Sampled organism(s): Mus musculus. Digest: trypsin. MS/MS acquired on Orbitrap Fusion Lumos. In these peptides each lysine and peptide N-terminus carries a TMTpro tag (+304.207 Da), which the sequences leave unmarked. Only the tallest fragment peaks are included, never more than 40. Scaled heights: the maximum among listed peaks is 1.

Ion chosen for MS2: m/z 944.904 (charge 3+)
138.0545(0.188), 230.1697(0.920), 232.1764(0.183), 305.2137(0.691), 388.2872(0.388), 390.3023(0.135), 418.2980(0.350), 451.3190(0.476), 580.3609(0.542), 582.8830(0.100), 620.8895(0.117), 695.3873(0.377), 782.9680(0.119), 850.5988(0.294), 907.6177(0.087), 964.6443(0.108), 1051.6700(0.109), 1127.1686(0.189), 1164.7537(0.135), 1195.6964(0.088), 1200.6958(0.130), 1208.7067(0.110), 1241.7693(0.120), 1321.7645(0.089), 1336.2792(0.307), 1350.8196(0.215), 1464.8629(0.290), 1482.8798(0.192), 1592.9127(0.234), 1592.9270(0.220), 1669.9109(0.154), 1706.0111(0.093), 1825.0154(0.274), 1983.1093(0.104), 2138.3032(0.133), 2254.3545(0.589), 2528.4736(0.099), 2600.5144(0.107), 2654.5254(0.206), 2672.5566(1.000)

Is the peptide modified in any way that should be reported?
Modifications to report: none.

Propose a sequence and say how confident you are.
1. LKGGSLGENQIKDEK [99%]

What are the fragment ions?
| m/z | ion |
|---|---|
| 305.21 | tag ion |
| 580.36 | y2+ |
| 451.32 | y1+ |
| 695.39 | y3+ |
| 418.30 | b1+ |
| 850.60 | b2+ |
| 1464.86 | b9+ |
| 1592.93 | b10+ |
| 1350.82 | b8+ |
| 1482.88 | y7+ |
| 1127.17 | b13++ |
| 1164.75 | b6+ |
| 390.30 | a1+ |
| 2138.30 | b12+ |
| 620.89 | y5++ |
| 1051.67 | b5+ |
| 964.64 | b4+ |
| 1983.11 | y13+ |
| 582.88 | b6++ |
| 1706.01 | b11+ |
| 907.62 | b3+ |

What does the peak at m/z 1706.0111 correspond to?
m/z 1706.0111 is labelled b11+, which refers to the first 11 residues (LKGGSLGENQI), charge 1+.

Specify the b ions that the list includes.
b1, b2, b3, b4, b5, b6, b8, b9, b10, b11, b12 and b13.

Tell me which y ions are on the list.
y1, y2, y3, y5, y7 and y13.

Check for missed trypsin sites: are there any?
After K2 and K12; 2 in total.